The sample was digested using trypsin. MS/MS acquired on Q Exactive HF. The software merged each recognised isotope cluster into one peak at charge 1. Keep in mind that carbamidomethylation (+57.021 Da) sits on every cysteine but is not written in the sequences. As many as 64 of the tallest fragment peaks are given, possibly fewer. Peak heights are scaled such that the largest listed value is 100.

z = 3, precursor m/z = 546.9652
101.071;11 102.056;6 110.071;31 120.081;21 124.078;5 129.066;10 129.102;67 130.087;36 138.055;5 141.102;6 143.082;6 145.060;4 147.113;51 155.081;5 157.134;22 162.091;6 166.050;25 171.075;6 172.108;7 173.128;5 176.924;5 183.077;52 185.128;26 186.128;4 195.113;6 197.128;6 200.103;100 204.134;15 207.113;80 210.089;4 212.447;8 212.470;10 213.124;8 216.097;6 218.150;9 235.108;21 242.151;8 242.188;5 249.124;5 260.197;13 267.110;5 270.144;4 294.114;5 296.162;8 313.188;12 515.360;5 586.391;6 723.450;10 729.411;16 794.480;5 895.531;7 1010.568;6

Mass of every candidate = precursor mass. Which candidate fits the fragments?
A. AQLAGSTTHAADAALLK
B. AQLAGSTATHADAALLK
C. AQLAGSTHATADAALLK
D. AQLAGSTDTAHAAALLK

Answer D: AQLAGSTDTAHAAALLK. How many b and y ions does each candidate match? 6 for A, 6 for B, 6 for C and 10 for D.

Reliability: 99%
Identified fragments:
mz,ion
200.103,b2
129.102,y1-H2O
183.077,b2-NH3
147.113,y1
130.087,y1-NH3
110.071,imm(H)
185.128,internal LA
157.134,internal LA-CO
260.197,y2
313.188,b3
101.071,imm(Q)
129.066,internal AG
723.450,y7
242.151,internal QL
296.162,b3-NH3
172.108,a2
895.531,y9
143.082,internal AA
586.391,y6
216.097,internal AGS
1010.568,y10
242.188,y2-H2O
794.480,y8
515.360,y5
145.060,internal GS